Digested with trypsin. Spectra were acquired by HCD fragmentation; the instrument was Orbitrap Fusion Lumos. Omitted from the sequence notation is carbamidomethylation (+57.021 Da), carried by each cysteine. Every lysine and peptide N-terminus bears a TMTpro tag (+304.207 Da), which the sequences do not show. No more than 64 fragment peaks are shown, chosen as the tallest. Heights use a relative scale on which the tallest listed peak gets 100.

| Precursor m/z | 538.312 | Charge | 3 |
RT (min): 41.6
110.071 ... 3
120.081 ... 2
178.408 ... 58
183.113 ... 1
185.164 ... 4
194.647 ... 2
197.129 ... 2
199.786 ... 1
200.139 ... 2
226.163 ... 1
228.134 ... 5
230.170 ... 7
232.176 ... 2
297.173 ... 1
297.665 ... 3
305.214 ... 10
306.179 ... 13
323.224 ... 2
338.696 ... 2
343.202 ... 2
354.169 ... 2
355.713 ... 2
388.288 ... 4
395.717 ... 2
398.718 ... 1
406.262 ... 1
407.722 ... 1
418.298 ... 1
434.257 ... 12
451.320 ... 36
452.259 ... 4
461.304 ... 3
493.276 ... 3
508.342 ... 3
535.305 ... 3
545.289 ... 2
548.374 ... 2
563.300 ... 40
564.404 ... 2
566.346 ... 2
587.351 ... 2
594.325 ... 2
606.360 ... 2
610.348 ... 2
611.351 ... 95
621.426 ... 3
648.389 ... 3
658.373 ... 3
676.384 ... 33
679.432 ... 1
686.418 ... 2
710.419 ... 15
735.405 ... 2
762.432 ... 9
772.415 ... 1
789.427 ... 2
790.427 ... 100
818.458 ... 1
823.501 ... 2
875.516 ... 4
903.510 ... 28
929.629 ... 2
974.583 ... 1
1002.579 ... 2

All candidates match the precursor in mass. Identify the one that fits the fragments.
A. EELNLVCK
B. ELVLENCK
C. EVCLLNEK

Answer: A
b and y ion matches: 13 for A, 6 for B and 3 for C.

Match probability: 99%
What each peak is:
mz,ion
200.139,internal LN-CO
226.163,y1++
228.134,internal LN
297.665,y2-NH3++
305.214,cleaved tag
306.179,y2++
355.713,y3++
406.262,a1
434.257,b1
451.320,y1
535.305,a2
545.289,b2-H2O
563.300,b2
594.325,y2-NH3
611.351,y2
648.389,a3
658.373,b3-H2O
676.384,b3
710.419,y3
762.432,a4
772.415,b4-H2O
790.427,b4
823.501,y4
875.516,a5
903.510,b5
974.583,a6
1002.579,b6